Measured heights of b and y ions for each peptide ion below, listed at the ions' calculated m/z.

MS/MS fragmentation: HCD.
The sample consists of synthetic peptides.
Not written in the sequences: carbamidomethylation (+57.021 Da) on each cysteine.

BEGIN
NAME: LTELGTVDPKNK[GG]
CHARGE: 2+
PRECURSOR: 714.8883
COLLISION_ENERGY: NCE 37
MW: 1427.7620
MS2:
    600.346 / 999 [y_4]
    375.199 / 230 [y_2]
    215.139 / 180 [b_2]
    972.511 / 140 [y_8]
    261.156 / 120 [y_1]
    344.182 / 110 [b_3]
    503.294 / 100 [y_3]
    814.442 / 40 [y_6]
    457.266 / 20 [b_4]
    458.248 / 20 [y_7(2+)]
END

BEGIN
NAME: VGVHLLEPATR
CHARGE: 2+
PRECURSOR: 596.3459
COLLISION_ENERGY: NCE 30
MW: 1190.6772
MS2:
    468.767 / 999 [y_8(2+)]
    686.383 / 829 [y_6]
    799.467 / 709 [y_7]
    444.257 / 410 [y_4]
    393.224 / 320 [b_4]
    573.299 / 300 [y_5]
    506.309 / 290 [b_5]
    546.812 / 200 [y_10(2+)]
    936.526 / 160 [y_8]
    748.435 / 140 [b_7]
    619.393 / 130 [b_6]
    518.301 / 110 [y_9(2+)]
    175.119 / 90 [y_1]
    157.097 / 20 [b_2]
    256.166 / 10 [b_3]
END

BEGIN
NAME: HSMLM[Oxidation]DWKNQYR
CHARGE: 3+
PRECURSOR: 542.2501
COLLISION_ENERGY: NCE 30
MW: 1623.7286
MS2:
    580.284 / 999 [y_4]
    447.733 / 624 [y_6(2+)]
    708.379 / 421 [y_5]
    744.342 / 406 [y_11(2+)]
    731.285 / 390 [b_6]
    225.098 / 250 [b_2]
    469.223 / 187 [b_4]
    354.693 / 140 [y_5(2+)]
    700.826 / 140 [y_10(2+)]
    175.119 / 125 [y_1]
    466.241 / 109 [y_3]
    578.764 / 109 [y_8(2+)]
    635.306 / 109 [y_9(2+)]
    894.458 / 94 [y_6]
    1009.485 / 78 [y_7]
    338.182 / 62 [y_2]
    356.139 / 62 [b_3]
    308.633 / 47 [b_5(2+)]
    917.364 / 47 [b_7]
    1156.520 / 47 [y_8]
    616.258 / 31 [b_5]
END

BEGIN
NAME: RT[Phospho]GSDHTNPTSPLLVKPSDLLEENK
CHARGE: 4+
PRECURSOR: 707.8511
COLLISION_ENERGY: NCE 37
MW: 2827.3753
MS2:
    1044.521 / 999 [y_9]
    475.180 / 450 [b_8(2+)]
    261.156 / 350 [y_2]
    147.113 / 250 [y_1]
    722.814 / 250 [b_13(2+)]
    367.635 / 240 [b_6(2+)]
    597.203 / 240 [b_5]
    949.352 / 220 [b_8]
    947.468 / 210 [y_8]
    519.241 / 200 [y_4]
    617.746 / 200 [b_11(2+)]
    745.409 / 160 [y_6]
    1172.616 / 160 [y_10]
    338.122 / 140 [b_2]
    390.198 / 140 [y_3]
    779.357 / 140 [b_14(2+)]
    418.158 / 130 [b_7(2+)]
    632.325 / 130 [y_5]
    860.436 / 130 [y_7]
    522.764 / 110 [y_9(2+)]
    734.262 / 100 [b_6]
    940.522 / 100 [y_17(2+)]
    1271.684 / 100 [y_11]
    586.812 / 90 [y_10(2+)]
    627.351 / 60 [y_17(3+)]
    1155.578 / 50 [b_21(2+)]
    523.706 / 40 [b_9(2+)]
END

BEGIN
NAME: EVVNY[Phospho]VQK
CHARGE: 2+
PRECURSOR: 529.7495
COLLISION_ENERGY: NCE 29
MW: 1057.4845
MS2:
    731.312 / 999 [y_5]
    830.381 / 809 [y_6]
    415.694 / 390 [y_6(2+)]
    229.118 / 260 [b_2]
    617.269 / 260 [y_4]
    374.240 / 110 [y_3]
    147.113 / 100 [y_1]
    275.171 / 80 [y_2]
    366.160 / 40 [y_5(2+)]
    685.259 / 30 [b_5]
    328.187 / 20 [b_3]
    929.449 / 20 [y_7]
    465.228 / 10 [y_7(2+)]
END

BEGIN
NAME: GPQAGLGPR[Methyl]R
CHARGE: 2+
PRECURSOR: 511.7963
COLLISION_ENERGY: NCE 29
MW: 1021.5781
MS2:
    175.119 / 999 [y_1]
    848.474 / 609 [b_9]
    283.140 / 589 [b_3]
    740.453 / 490 [y_7]
    354.177 / 420 [b_4]
    155.081 / 410 [b_2]
    669.415 / 380 [y_6]
    483.286 / 360 [y_9(2+)]
    499.310 / 300 [y_4]
    442.288 / 240 [y_3]
    434.759 / 230 [y_8(2+)]
    335.211 / 220 [y_6(2+)]
    370.730 / 220 [y_7(2+)]
    524.283 / 140 [b_6]
    612.394 / 120 [y_5]
    411.199 / 90 [b_5]
END

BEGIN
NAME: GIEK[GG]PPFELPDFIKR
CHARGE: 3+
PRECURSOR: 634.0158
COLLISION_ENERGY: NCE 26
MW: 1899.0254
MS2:
    679.877 / 999 [y_11(2+)]
    775.446 / 350 [y_6]
    388.227 / 220 [y_6(2+)]
    542.293 / 180 [b_4]
    800.946 / 180 [y_12(2+)]
    865.467 / 170 [y_13(2+)]
    171.113 / 110 [b_2]
    1012.510 / 110 [b_8]
    444.769 / 60 [y_7(2+)]
    1125.594 / 50 [b_9]
    631.351 / 40 [y_10(2+)]
    300.155 / 30 [b_3]
    563.366 / 30 [y_4]
    888.530 / 30 [y_7]
    175.119 / 20 [y_1]
    506.759 / 20 [b_8(2+)]
    563.301 / 20 [b_9(2+)]
    678.393 / 20 [y_5]
    883.467 / 20 [b_7]
    1017.573 / 20 [y_8]
    1358.747 / 20 [y_11]
    282.187 / 10 [y_4(2+)]
    509.290 / 10 [y_8(2+)]
    639.346 / 10 [b_5]
END

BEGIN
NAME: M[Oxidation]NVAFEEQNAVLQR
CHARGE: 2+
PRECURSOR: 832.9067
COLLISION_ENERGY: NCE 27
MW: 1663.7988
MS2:
    361.154 / 999 [b_3]
    1304.659 / 979 [y_11]
    1233.622 / 719 [y_10]
    262.086 / 689 [b_2]
    586.367 / 659 [y_5]
    175.119 / 649 [y_1]
    303.178 / 539 [y_2]
    700.410 / 509 [y_6]
    1086.554 / 500 [y_9]
    957.511 / 350 [y_8]
    416.262 / 310 [y_3]
    432.191 / 280 [b_4]
    828.469 / 240 [y_7]
    515.330 / 140 [y_4]
    1403.728 / 120 [y_12]
    579.260 / 70 [b_5]
    708.302 / 60 [b_6]
    1150.483 / 50 [b_10]
    837.345 / 40 [b_7]
END

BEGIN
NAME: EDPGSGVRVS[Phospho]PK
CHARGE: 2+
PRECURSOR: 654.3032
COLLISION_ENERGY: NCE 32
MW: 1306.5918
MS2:
    532.268 / 999 [y_10(2+)]
    244.166 / 370 [y_2]
    966.477 / 230 [y_9]
    1063.530 / 110 [y_10]
    147.113 / 80 [y_1]
    245.077 / 80 [b_2]
    822.423 / 80 [y_7]
    411.164 / 60 [y_3]
    666.333 / 40 [y_5]
    909.455 / 40 [y_8]
    589.782 / 30 [y_11(2+)]
    510.232 / 20 [y_4]
END

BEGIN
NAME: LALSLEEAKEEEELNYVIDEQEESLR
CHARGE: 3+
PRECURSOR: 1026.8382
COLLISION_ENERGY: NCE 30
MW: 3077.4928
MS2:
    1118.532 / 999 [y_9]
    1005.448 / 749 [y_8]
    1217.601 / 480 [y_10]
    890.421 / 280 [y_7]
    931.457 / 260 [b_16(2+)]
    736.362 / 240 [b_13(2+)]
    1380.664 / 190 [y_11]
    761.379 / 180 [y_6]
    175.119 / 140 [y_1]
    849.925 / 140 [b_15(2+)]
    375.235 / 130 [y_3]
    1471.716 / 130 [b_13]
    1494.707 / 130 [y_12]
    185.128 / 120 [b_2]
    504.278 / 120 [y_4]
    633.320 / 110 [y_5]
    1213.631 / 100 [b_11]
    385.245 / 90 [b_4]
    1342.674 / 90 [b_12]
    827.451 / 80 [b_8]
    298.213 / 70 [b_3]
    792.904 / 70 [b_14(2+)]
    1084.589 / 70 [b_10]
    288.203 / 60 [y_2]
    671.840 / 60 [b_12(2+)]
    756.414 / 40 [b_7]
    498.329 / 30 [b_5]
END

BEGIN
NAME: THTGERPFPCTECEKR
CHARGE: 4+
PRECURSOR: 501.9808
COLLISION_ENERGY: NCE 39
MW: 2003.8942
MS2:
    239.114 / 999 [b_2]
    592.287 / 869 [y_4]
    175.119 / 599 [y_1]
    463.728 / 440 [b_8(2+)]
    303.214 / 430 [y_2]
    721.330 / 380 [y_5]
    822.377 / 340 [y_6]
    432.257 / 230 [y_3]
    982.408 / 180 [y_7]
    540.234 / 150 [y_8(2+)]
    296.647 / 130 [y_4(2+)]
    833.377 / 100 [y_13(2+)]
    1079.461 / 90 [y_8]
    340.162 / 80 [b_3]
    390.193 / 80 [b_7(2+)]
    491.708 / 60 [y_7(2+)]
    512.254 / 60 [b_9(2+)]
    926.448 / 60 [b_8]
    341.667 / 50 [b_6(2+)]
    411.692 / 30 [y_6(2+)]
    526.226 / 30 [b_5]
    589.603 / 30 [y_14(3+)]
    740.345 / 30 [y_11(2+)]
    883.901 / 30 [y_14(2+)]
    152.111 / 20 [y_2(2+)]
    555.921 / 20 [y_13(3+)]
    613.768 / 20 [y_9(2+)]
    682.327 / 20 [b_6]
    779.379 / 20 [b_7]
    804.867 / 20 [y_12(2+)]
END

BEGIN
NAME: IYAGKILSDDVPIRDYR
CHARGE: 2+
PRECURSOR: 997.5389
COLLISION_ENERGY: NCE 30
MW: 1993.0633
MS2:
    338.182 / 999 [y_2]
    918.516 / 294 [y_7]
    1656.896 / 294 [b_15]
    1033.542 / 176 [y_8]
    646.392 / 118 [b_6]
    961.535 / 118 [b_9]
    1076.562 / 118 [b_10]
    175.119 / 59 [y_1]
END

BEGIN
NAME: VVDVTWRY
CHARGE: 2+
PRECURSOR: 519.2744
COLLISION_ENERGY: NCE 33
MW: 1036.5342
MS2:
    839.405 / 999 [y_6]
    182.081 / 280 [y_1]
    625.309 / 240 [y_4]
    724.378 / 230 [y_5]
    938.473 / 150 [y_7]
    199.144 / 140 [b_2]
    314.171 / 110 [b_3]
    524.262 / 70 [y_3]
    338.182 / 30 [y_2]
END

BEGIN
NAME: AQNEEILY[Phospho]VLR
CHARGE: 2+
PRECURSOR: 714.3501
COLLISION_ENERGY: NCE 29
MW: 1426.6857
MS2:
    1228.597 / 999 [y_9]
    743.385 / 939 [y_5]
    856.469 / 819 [y_6]
    200.103 / 569 [b_2]
    985.512 / 559 [y_7]
    630.301 / 490 [y_4]
    1114.554 / 270 [y_8]
    314.146 / 140 [b_3]
    387.271 / 140 [y_3]
    175.119 / 120 [y_1]
    443.188 / 120 [b_4]
    288.203 / 100 [y_2]
    572.231 / 100 [b_5]
    685.315 / 60 [b_6]
    614.802 / 50 [y_9(2+)]
    678.832 / 30 [y_10(2+)]
    428.738 / 20 [y_6(2+)]
    798.399 / 20 [b_7]
    1041.429 / 20 [b_8]
    372.196 / 10 [y_5(2+)]
    1140.497 / 10 [b_9]
END